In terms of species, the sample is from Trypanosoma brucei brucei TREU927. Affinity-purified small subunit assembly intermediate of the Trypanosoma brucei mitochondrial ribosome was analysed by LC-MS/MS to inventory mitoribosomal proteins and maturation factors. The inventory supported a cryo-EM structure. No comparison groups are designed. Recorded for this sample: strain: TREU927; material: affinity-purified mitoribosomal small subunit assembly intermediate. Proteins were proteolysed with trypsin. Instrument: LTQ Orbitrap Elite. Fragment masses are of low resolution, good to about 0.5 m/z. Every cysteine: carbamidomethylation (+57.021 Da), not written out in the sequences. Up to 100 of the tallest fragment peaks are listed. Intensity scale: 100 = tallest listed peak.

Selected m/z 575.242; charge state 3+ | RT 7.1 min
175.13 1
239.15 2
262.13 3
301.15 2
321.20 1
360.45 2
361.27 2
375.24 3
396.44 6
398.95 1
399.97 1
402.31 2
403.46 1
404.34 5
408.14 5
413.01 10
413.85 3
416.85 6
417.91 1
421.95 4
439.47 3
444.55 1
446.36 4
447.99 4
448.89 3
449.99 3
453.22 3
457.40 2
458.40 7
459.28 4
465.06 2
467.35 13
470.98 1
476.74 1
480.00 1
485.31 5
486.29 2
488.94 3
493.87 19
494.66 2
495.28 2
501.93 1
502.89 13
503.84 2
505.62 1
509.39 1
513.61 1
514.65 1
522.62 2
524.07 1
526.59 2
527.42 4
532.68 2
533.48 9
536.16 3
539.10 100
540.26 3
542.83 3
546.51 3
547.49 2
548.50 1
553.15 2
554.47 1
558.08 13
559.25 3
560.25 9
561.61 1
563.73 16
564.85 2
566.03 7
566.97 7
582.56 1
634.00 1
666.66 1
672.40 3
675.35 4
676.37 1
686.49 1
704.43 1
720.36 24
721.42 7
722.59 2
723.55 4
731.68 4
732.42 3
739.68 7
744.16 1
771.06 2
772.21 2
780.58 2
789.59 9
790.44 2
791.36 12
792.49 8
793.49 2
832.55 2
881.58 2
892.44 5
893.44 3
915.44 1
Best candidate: YHQENCTACNALDK
ID confidence: almost certain
Alternatives: n/a
Modified residues: only the fixed ones
Elemental formula: C69H106N22O26S2
Intensity explained: 32%
Backbone bonds with an ion: 10 of 13
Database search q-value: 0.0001
From protein: Cytochrome c oxidase assembly protein (Tb03.30P12.660, Q57ZC2)
Residues: 103-116
Observed mass: 1722.704 Da
Residues the ladder does not order: Y1-H2, Q3-E4, N10-A11
Annotation: y2 +DK = 262.13; y3 +L = 375.24; y5 +NA = 560.25; y6 +C = 720.36; y7 +A = 791.36; y8 +T = 892.44; b2 +YH = 301.15; b4 +QE = 558.08; b5 +N = 672.40; b7 2+ +CT = 467.35; b8 2+ +A = 502.89; b11 2+ +CNA = 675.35; b13 2+ +LD = 789.59; b8-H2O 2+ = 493.87; b4 iso1 = 559.25; y6 iso1 = 721.42; y7 iso1 = 792.49; y8 iso1 = 893.44